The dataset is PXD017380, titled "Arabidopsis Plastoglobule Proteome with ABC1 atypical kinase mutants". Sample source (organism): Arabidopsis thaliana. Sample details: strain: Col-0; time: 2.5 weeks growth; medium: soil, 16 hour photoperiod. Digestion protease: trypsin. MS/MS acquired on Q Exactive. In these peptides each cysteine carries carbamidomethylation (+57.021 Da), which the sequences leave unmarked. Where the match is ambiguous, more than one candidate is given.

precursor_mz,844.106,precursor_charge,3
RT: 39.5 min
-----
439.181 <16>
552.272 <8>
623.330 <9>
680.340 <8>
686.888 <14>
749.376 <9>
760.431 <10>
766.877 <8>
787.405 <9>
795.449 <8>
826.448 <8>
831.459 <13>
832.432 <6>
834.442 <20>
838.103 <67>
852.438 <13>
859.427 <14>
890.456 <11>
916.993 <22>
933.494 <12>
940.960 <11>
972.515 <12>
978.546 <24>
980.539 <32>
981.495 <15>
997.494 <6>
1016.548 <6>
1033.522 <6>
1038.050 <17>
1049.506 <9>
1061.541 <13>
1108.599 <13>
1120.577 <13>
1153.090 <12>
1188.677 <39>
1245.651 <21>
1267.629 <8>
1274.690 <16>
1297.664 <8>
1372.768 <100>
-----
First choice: QPTELELQQAFHQGQYIASITK, probability 90%
Modifications: none | Elemental formula: C113H176N30O36 | Monoisotopic mass: 2529.2864 Da | Explained intensity: 49% | Bonds covered: 8 of 21 | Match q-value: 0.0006 | Neutral mass: 2529.296 Da
Fragment matches: 439.181 (b4-NH3), 552.272 (b5-NH3), 623.330 (y11(2+)), 766.877 (b13-H2O(2+)), 787.405 (y14-H2O(2+)), 795.449 (y7), 838.103 (precursor-H2O(3+)), 859.427 (b15-H2O(2+)), 916.993 (y16(2+)), 940.960 (b16-H2O(2+)), 972.515 (y17-H2O(2+)), 980.539 (y9), 981.495 (y17(2+)), 997.494 (b17-H2O(2+)), 1038.050 (y18(2+)), 1049.506 (b9-H2O), 1108.599 (y10), 1120.577 (b10-H2O), 1153.090 (y20(2+)), 1245.651 (y11), 1267.629 (b11-H2O)